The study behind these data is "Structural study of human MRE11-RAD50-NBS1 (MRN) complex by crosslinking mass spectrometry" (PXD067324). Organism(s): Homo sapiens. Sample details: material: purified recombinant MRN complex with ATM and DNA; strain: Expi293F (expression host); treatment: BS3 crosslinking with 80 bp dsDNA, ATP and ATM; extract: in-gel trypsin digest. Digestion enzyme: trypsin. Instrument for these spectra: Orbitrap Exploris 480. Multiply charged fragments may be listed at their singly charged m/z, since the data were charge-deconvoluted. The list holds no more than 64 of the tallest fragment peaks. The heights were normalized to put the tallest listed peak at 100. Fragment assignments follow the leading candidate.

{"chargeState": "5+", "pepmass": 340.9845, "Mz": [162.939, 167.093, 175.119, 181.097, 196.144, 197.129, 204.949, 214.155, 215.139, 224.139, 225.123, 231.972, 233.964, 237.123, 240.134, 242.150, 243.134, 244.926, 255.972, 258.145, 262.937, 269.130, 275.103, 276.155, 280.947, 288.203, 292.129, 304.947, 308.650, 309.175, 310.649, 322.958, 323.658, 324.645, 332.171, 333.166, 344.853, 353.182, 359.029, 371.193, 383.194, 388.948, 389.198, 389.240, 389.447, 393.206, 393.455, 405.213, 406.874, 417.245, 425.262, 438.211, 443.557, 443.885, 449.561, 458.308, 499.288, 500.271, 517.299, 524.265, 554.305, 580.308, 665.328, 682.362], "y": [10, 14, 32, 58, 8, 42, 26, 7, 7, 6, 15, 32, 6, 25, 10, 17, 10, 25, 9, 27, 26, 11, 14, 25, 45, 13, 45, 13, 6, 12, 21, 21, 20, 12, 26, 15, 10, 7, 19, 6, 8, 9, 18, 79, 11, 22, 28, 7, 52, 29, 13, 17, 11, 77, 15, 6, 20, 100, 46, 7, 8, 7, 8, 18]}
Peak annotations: 406.874 [y9 3+], 175.119 [y1], 682.362 [y5], 242.150 [b2], 449.561 [y10 3+], 225.123 [b2-NH3], 288.203 [y2], 425.262 [y3], 344.853 [y7 3+], 554.305 [y4], 383.194 [y8 3+], 214.155 [a2], 224.139 [b2-H2O]
Peptide matches: {"LQLQADRH(cam)QEHIR": "tentative", "LQLQAD(cam)RHQEHIR": "doubtful"}
The doubt is over which residue is modified.